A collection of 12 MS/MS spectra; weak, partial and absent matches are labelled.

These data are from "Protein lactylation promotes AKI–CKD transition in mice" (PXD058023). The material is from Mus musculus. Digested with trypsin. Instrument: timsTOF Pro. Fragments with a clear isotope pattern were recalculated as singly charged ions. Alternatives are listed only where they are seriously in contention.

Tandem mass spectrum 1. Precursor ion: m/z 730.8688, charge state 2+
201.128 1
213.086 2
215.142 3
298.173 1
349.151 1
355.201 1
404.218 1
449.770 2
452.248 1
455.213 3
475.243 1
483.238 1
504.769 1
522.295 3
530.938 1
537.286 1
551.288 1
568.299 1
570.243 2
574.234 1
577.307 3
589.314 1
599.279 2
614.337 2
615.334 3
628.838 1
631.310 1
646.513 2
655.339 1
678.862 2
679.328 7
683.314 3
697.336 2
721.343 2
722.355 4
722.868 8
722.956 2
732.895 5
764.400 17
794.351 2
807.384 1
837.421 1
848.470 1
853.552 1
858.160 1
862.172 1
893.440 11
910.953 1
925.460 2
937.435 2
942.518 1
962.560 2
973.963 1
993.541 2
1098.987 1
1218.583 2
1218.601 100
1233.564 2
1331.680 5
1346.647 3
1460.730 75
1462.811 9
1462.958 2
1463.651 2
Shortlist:
#1 ELPDLEDLM(ox)K(hib)R (fairly high)
Modifications: oxidation on M9 and hydroxyisobutyrylation on K10
Matched intensity: 71%
From protein: Glyoxalase domain-containing protein 4 (Glod4, Q9CPV4)
Location: 210-220
Peak annotations: {"internal PD": 213.086, "a2": 215.142, "b4": 455.213, "b5": 568.299, "internal PDLED": 570.243, "b6-H2O": 679.328, "b6": 697.336, "prec-NH3++": 722.355, "y5": 764.400, "b7-H2O": 794.351, "y6": 893.440, "b8": 925.460, "y9": 1218.601, "y10": 1331.680, "prec": 1460.730}

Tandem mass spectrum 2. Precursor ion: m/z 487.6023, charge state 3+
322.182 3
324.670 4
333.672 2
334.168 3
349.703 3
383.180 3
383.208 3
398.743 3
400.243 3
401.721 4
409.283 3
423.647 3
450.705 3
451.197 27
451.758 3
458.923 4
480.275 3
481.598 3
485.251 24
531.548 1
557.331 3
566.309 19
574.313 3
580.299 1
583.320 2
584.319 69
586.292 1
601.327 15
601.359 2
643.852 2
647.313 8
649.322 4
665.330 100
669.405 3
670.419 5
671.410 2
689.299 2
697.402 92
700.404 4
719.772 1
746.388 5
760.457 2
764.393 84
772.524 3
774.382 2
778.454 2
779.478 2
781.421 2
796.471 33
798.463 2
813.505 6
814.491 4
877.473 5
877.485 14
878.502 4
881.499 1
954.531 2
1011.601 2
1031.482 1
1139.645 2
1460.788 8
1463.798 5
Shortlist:
#1 HLFSVLVK(hib)EM(ox)R (fairly high)
Modifications: hydroxyisobutyrylation on K8 and oxidation on M10
Matched intensity: 81%
From protein: Chitinase-like protein 3 (Chil3, O35744)
Location: 153-163
Peak annotations: {"b7++": 398.743, "y3": 451.197, "prec-H2O+++": 481.598, "b4": 485.251, "b5-H2O": 566.309, "b5": 584.319, "y4-CH4SO": 601.327, "y4-H2O": 647.313, "y4": 665.330, "a6": 669.405, "b6": 697.402, "y5-H2O": 746.388, "y5": 764.393, "b7-H2O": 778.454, "b7": 796.471, "y6": 877.485, "b9": 1139.645, "prec": 1460.788}

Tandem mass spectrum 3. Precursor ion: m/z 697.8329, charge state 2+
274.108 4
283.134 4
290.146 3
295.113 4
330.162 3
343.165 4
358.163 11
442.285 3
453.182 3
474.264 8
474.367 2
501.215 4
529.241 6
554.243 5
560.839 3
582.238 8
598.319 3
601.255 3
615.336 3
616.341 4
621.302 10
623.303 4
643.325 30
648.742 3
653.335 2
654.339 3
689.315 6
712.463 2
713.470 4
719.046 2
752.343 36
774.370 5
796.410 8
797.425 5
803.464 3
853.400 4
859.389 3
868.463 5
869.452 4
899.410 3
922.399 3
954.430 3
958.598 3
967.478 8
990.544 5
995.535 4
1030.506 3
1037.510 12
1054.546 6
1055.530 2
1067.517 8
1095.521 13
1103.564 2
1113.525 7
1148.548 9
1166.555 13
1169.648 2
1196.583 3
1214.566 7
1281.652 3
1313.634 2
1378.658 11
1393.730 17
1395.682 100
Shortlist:
#1 DIEAK(hib)MM(ox)ALDR (fairly high)
Modifications: hydroxyisobutyrylation on K5 and oxidation on M7
Matched intensity: 30%
From protein: Hypoxia up-regulated protein 1 (Hyou1, Q9JKR6)
Location: 890-900
Peak annotations: {"y2": 290.146, "a3": 330.162, "b3": 358.163, "y4": 474.264, "a5": 615.336, "y5": 621.302, "b5": 643.325, "y6": 752.343, "b6": 774.370, "y8": 1037.510, "y9-H2O": 1148.548, "y9": 1166.555}

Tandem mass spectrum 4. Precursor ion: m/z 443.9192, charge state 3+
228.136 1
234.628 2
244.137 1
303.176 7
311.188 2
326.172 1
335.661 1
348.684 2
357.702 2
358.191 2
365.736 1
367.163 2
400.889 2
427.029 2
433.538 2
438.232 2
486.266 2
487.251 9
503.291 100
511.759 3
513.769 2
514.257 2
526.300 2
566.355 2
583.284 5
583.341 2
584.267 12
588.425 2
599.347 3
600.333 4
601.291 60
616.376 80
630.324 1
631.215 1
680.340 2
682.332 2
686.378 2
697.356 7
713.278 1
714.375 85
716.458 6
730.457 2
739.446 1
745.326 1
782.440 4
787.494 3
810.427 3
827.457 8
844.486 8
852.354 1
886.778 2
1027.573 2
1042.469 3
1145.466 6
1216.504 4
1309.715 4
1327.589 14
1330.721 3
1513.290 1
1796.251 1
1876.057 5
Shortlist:
#1 KATADNLIK(lac)QR (medium)
Peak annotations: {"y2": 303.176, "b7-H2O++": 348.684, "y3-NH3": 486.266, "b5": 487.251, "y3": 503.291, "b6-H2O": 583.284, "b6-NH3": 584.267, "y4-NH3": 599.347, "b6": 601.291, "y4": 616.376, "a7": 686.378, "b7": 714.375, "b8-NH3": 810.427, "b8": 827.457, "b9": 1027.573}

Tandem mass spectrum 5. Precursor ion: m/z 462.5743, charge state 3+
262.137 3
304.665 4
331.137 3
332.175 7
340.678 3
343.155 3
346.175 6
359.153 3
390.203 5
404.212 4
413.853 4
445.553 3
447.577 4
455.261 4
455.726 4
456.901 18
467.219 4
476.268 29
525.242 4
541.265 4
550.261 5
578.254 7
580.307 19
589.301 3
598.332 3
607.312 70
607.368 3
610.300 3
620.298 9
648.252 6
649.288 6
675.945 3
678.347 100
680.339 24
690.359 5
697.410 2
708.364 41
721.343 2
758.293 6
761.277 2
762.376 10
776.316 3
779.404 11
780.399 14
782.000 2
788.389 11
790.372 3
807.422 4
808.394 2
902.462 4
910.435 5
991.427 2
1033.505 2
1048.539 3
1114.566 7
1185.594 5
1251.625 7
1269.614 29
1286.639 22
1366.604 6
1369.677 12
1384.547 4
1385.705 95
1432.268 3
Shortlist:
#1 VTHELQAMK(hib)DK (fairly high)
Modifications: hydroxyisobutyrylation on K9
Matched intensity: 73%
From protein: 26S proteasome regulatory subunit 6A (Psmc3, O88685)
Location: 65-75
Peak annotations: {"y2": 262.137, "b6-NH3++": 346.175, "b7++": 390.203, "b8++": 455.726, "prec-NH3+++": 456.901, "b4": 467.219, "y3": 476.268, "b5": 580.307, "y4-H2O": 589.301, "y4": 607.312, "b10++": 620.298, "y5": 678.347, "b6-H2O": 690.359, "b6": 708.364, "b7-NH3": 762.376, "b7": 779.404, "y6-H2O": 788.389, "y7-NH3": 902.462, "b8": 910.435, "y8": 1048.539, "y9": 1185.594, "y10-NH3": 1269.614, "y10": 1286.639, "prec": 1385.705}

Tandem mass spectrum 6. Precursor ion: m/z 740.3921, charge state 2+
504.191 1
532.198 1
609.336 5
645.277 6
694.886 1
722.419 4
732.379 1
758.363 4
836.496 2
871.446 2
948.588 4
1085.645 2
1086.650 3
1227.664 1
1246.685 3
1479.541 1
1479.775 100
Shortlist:
#1 AYC(cam)HILLGK(hib)YR (fairly high)
Modifications: carbamidomethylation on C3 and hydroxyisobutyrylation on K9
Matched intensity: 92%
From protein: Protein SGT1 homolog (Sugt1, Q9CX34)
Location: 52-62
Peak annotations: {"b4": 532.198, "y4": 609.336, "b5": 645.277, "y5": 722.419, "b6": 758.363, "b7": 871.446, "y7": 948.588, "y8": 1085.645, "y8 isotope": 1086.650, "prec": 1479.775}

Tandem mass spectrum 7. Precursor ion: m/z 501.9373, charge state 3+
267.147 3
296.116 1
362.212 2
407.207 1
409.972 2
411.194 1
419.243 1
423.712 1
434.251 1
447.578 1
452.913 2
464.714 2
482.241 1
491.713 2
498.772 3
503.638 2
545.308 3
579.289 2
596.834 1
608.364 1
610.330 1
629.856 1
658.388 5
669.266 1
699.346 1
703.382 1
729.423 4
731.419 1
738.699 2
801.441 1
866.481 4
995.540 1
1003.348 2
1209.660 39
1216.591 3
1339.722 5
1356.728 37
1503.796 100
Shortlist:
#1 FFK(hib)EHALQELR (fairly high)
Modifications: hydroxyisobutyrylation on K3
Matched intensity: 85%
From protein: Heat shock 70 kDa protein 12B (Hspa12b, Q9CZJ2)
Location: 179-189
Peak annotations: {"a2": 267.147, "b6++": 423.712, "y10+++": 452.913, "y4": 545.308, "y5": 658.388, "y6": 729.423, "y7": 866.481, "y8": 995.540, "y9": 1209.660, "b9": 1216.591, "y10-NH3": 1339.722, "y10": 1356.728, "prec": 1503.796}

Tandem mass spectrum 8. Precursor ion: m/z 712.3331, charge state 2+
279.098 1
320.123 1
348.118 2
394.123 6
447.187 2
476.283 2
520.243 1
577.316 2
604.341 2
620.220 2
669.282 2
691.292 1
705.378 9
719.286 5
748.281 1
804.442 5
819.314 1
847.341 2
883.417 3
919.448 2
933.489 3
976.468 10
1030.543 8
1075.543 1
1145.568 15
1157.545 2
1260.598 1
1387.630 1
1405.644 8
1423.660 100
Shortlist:
#1 YDDPEVQK(hib)DTK (fairly high)
Modifications: hydroxyisobutyrylation on K8
Matched intensity: 80%
From protein: Stress-70 protein, mitochondrial (Hspa9, P38647)
Location: 128-138
Peak annotations: {"b2": 279.098, "b3": 394.123, "y4": 577.316, "b5": 620.220, "a6": 691.292, "y5": 705.378, "b6": 719.286, "y6": 804.442, "b7": 847.341, "y7": 933.489, "y8": 1030.543, "y9": 1145.568, "y10": 1260.598, "prec": 1423.660}

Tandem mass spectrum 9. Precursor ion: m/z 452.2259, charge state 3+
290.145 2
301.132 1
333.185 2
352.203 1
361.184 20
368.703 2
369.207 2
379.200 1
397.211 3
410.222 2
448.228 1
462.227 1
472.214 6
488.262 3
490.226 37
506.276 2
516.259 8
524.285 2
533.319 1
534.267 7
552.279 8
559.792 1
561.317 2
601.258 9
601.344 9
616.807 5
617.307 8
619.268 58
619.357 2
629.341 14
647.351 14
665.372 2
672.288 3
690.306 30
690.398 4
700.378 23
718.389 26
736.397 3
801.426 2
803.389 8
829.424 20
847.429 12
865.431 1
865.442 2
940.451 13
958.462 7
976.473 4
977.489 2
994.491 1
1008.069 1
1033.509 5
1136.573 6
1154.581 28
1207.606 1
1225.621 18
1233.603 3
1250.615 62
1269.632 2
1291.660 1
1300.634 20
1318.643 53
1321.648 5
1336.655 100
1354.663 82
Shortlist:
#1 EAK(hib)HIAEEADR (fairly high)
Modifications: hydroxyisobutyrylation on K3
Matched intensity: 52%
Peak annotations: {"y2": 290.145, "y5-H2O++": 301.132, "b5++": 333.185, "y3": 361.184, "b6++": 368.703, "b3-H2O": 397.211, "y4-H2O": 472.214, "y4": 490.226, "a4": 524.285, "b4-H2O": 534.267, "b4": 552.279, "y5-H2O": 601.258, "y5": 619.268, "b5-H2O": 647.351, "y6": 690.306, "b6-H2O": 718.389, "b6": 736.397, "y7": 803.389, "b7-H2O": 847.429, "b7": 865.442, "y8": 940.451, "b8-H2O": 976.473, "b8": 994.491, "y9-H2O": 1136.573, "y9": 1154.581, "y10-H2O": 1207.606, "y10": 1225.621, "prec": 1354.663}

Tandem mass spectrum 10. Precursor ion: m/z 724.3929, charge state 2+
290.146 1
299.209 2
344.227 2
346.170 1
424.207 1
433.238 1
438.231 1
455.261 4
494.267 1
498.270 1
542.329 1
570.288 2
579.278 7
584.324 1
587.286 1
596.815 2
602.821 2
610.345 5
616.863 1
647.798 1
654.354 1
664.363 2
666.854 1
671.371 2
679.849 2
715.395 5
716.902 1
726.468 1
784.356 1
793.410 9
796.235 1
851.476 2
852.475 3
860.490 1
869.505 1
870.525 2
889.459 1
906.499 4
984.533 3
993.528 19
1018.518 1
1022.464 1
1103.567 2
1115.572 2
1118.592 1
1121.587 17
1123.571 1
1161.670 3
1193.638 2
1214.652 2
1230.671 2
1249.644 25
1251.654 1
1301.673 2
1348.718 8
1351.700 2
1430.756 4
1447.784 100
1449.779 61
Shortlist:
#1 VVGAQSLK(hib)DMVSK (fairly high)
Modifications: hydroxyisobutyrylation on K8
Matched intensity: 64%
From protein: 6-phosphogluconate dehydrogenase, decarboxylating (Pgd, Q9DCD0)
Location: 52-64
Peak annotations: {"b5-NH3": 438.231, "b5": 455.261, "y5": 579.278, "y10++": 596.815, "prec-H2O++": 715.395, "y6": 793.410, "b8-NH3": 852.475, "b8": 869.505, "y7-NH3": 889.459, "y7": 906.499, "b9": 984.533, "y8": 993.528, "y9-H2O": 1103.567, "b10": 1115.572, "y9": 1121.587, "b11": 1214.652, "y11": 1249.644, "b12": 1301.673, "y12": 1348.718, "prec": 1447.784}

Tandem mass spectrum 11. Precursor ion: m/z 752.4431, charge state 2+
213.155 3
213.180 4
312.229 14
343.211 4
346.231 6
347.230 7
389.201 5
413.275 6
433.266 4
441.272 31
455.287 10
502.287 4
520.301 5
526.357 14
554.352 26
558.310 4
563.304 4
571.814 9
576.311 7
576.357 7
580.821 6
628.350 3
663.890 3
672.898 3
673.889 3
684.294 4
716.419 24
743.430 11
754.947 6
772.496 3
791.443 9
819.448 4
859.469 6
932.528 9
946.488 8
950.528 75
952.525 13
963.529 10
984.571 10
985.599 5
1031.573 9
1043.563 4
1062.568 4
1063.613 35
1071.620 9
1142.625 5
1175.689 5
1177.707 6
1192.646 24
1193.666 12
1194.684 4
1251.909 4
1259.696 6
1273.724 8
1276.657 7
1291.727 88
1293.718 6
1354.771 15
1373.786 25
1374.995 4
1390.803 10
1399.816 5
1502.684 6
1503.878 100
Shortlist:
#1 LVVELPHPVSSK(hib)L (fairly high)
Modifications: hydroxyisobutyrylation on K12
Matched intensity: 71%
From protein: Prostaglandin reductase-3 (Ptgr3, Q8BGC4)
Location: 365-377
Peak annotations: {"b3": 312.229, "y2": 346.231, "internal SSK(hib)": 389.201, "a4": 413.275, "y3": 433.266, "b4": 441.272, "y4-H2O": 502.287, "y4": 520.301, "a5": 526.357, "b5": 554.352, "y6": 716.419, "prec-H2O++": 743.430, "y8-H2O": 932.528, "y8": 950.528, "b9": 984.571, "y9": 1063.613, "b10": 1071.620, "y10": 1192.646, "y11-H2O": 1273.724, "y11": 1291.727, "b12-H2O": 1354.771, "y12-NH3": 1373.786, "y12": 1390.803, "prec": 1503.878}

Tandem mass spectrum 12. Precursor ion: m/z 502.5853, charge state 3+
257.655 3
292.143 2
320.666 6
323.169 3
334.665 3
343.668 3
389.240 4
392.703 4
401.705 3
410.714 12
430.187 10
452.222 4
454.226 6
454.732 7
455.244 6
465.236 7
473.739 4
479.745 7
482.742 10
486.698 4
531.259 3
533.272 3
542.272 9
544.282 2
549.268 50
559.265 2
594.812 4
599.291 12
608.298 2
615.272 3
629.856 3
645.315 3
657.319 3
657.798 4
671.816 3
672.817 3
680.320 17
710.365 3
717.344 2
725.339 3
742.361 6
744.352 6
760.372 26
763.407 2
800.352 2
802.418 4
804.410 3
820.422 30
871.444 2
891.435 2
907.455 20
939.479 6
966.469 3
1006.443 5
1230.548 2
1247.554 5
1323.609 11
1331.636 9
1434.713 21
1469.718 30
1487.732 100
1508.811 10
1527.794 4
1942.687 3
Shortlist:
#1 YHQIGSGK(hib)C(cam)EIK (fairly high)
Modifications: hydroxyisobutyrylation on K8 and carbamidomethylation on C9
Matched intensity: 38%
From protein: Heterogeneous nuclear ribonucleoprotein D-like (Hnrnpdl, Q9Z130)
Location: 176-187
Peak annotations: {"b6-H2O++": 334.665, "b6++": 343.668, "y3": 389.240, "y6-H2O++": 401.705, "y6++": 410.714, "y7++": 454.226, "y7++ isotope": 454.732, "y8-H2O++": 473.739, "y8++": 482.742, "y4-H2O": 531.259, "b4": 542.272, "y4": 549.268, "b9++": 559.265, "b5": 599.291, "b10-NH3++": 615.272, "b11-NH3++": 671.816, "b11++": 680.320, "b7-H2O": 725.339, "y5": 763.407, "y6-H2O": 802.418, "y6": 820.422, "y7": 907.455}